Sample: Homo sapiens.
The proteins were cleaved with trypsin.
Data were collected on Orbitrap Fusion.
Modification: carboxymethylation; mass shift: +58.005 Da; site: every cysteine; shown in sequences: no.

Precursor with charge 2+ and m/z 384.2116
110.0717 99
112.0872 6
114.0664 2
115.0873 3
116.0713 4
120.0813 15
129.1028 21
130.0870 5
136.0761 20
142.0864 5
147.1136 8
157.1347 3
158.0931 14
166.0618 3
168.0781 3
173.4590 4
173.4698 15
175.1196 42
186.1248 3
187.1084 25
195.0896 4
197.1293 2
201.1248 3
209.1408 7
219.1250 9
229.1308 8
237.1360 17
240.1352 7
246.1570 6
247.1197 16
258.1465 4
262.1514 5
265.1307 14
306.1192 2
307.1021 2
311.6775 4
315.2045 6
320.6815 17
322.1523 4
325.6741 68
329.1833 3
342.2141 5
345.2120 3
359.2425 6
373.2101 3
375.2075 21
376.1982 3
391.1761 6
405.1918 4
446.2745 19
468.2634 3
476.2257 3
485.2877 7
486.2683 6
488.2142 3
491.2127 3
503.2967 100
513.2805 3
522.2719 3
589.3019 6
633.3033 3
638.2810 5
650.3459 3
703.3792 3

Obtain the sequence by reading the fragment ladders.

The precursor m/z of 384.2116 at charge 2+ translates to a neutral mass of 766.409 Da.

y ladder, read from the C-terminal end, beginning with water plus a proton (19.018):
y1 175.1196: +156.1018 = R
y2 246.1570: +71.0374 = A
y3 359.2425: +113.0855 = L/I
y4 446.2745: +87.0320 = S
y5 503.2967: +57.0222 = G
Beyond the last y ion, up to the whole peptide (MH+): 264.12 = a mass that would fit T + Y

b ladder, read from the N-terminal end, beginning with a proton (1.007):
b2 265.1307: +264.1234 = a mass that would fit T + Y
b3 322.1523: +57.0216 = G
b5 522.2719: +200.1196 = a mass that would fit L/I + S, or T + V
Last b -> MH+ - H2O (whole peptide): 227.13 = a mass that would fit A + R, or L/I + N, or Q + V

Putting the steps together: <264.1234>GSLAR. This is not a full sequence. Mass does not tell L from I, so L stands for either.

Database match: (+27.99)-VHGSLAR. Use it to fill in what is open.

264.1234 Da is (+27.99)-VH, whose residues add up to 264.122.
Its calculated mass is 766.409 Da, and the precursor gives 766.409.

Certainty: 0.90
Annotated peaks: 110.0717 is immonium H, 112.0872 is immonium R-NH3, 158.0931 is y1-NH3, 175.1196 is y1, 195.0896 is int HG, 201.1248 is int SL, 229.1308 is y2-NH3, 237.1360 is a2, 240.1352 is int GSL-H2O, 246.1570 is y2, 247.1197 is b2-H2O, 258.1465 is int GSL, 265.1307 is b2, 311.6775 is y6-H2O^2, 320.6815 is y6^2, 322.1523 is b3, 329.1833 is int GSLA, 342.2141 is y3-NH3, 359.2425 is y3, 375.2075 is parent-H2O^2, 391.1761 is b4-H2O, 446.2745 is y4, 485.2877 is y5-H2O, 486.2683 is y5-NH3, 503.2967 is y5, 522.2719 is b5